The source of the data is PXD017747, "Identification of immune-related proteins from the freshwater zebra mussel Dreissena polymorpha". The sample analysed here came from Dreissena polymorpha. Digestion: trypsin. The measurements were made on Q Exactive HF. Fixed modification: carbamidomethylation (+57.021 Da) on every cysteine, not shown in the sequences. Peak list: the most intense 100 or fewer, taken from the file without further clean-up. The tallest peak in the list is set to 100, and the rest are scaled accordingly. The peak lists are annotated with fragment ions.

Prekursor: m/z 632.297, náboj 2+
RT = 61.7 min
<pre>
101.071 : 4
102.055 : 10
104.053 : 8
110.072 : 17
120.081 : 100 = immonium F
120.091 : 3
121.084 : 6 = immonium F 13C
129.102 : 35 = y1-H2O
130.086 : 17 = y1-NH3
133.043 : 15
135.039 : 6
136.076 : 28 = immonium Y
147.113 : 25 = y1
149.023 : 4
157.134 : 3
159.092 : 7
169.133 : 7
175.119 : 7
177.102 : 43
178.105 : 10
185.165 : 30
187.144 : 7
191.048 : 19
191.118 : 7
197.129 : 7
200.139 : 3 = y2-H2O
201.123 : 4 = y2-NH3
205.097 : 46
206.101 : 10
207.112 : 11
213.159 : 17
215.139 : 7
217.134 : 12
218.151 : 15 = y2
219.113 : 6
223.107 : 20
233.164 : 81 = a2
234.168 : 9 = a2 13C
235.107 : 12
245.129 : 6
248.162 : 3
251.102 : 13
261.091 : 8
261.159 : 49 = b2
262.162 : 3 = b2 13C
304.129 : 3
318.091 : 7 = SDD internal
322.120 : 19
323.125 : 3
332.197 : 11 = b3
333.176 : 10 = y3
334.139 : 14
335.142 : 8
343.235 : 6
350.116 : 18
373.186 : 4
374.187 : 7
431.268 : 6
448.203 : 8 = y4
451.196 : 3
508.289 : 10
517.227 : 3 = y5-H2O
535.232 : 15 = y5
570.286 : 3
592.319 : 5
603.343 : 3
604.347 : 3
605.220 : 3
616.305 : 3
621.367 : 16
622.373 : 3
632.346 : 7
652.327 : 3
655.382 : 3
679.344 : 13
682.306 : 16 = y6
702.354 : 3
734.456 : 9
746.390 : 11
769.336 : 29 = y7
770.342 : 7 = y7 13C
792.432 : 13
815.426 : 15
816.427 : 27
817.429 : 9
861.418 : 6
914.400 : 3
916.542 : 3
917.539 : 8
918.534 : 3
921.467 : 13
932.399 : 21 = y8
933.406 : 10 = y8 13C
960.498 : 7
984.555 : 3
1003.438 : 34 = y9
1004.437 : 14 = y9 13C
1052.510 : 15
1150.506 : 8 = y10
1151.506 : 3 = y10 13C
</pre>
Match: IFAYSFSDDAK
Certainty: near certain, 99%
Runners-up: none
Modifications: none
Chemical formula: C59H82N12O19
Share of listed intensity explained: 45%
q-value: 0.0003
From protein: Uncharacterized protein (DPMN_148574, A0A9D4FC52)
Location: 290-300
Species: Dreissena polymorpha
Neutral mass: 1262.579 Da
Residues the ladder does not order: none